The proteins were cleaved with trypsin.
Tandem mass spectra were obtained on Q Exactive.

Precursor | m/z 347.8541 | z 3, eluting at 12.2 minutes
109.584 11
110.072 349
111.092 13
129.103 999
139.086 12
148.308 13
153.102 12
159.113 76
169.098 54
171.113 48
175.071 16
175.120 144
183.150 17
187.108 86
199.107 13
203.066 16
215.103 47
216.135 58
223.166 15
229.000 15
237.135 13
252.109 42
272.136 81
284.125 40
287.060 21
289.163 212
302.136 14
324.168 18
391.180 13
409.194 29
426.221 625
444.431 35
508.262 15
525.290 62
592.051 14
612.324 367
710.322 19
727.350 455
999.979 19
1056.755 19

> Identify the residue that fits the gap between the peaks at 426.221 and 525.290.
The match is valine (V): gap 99.069, residue mass 99.068.

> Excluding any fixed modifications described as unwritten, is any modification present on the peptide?
No modifications to list.

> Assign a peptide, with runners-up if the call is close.
SKVDSVHNR
Confidence: 95%
Alternative assignments: none

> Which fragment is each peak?
- 175.120: y1+
- 289.163: y2+
- 426.221: y3+
- 525.290: y4+
- 612.324: y5+
- 727.350: y6+
- 216.135: b2+
- 272.136: y2-NH3+
- 409.194: y3-NH3+
- 508.262: y4-NH3+
- 710.322: y6-NH3+
- 199.107: b2-NH3+
- 159.113: internal-SV-CO
- 169.098: internal-SV-H2O
- 175.071: internal-DS-CO
- 187.108: internal-SV
- 203.066: internal-DS
- 215.103: internal-VD
- 237.135: internal-VH
- 252.109: internal-HN
- 284.125: internal-VDS-H2O
- 302.136: internal-VDS
- 324.168: internal-SVH
- 110.072: Imm-H

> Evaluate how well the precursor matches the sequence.
The m/z calculates to 347.8527, so the error is +4.0 ppm.

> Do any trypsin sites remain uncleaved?
The enzyme failed to cut after K2, giving a count of 1.

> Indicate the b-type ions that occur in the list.
b2.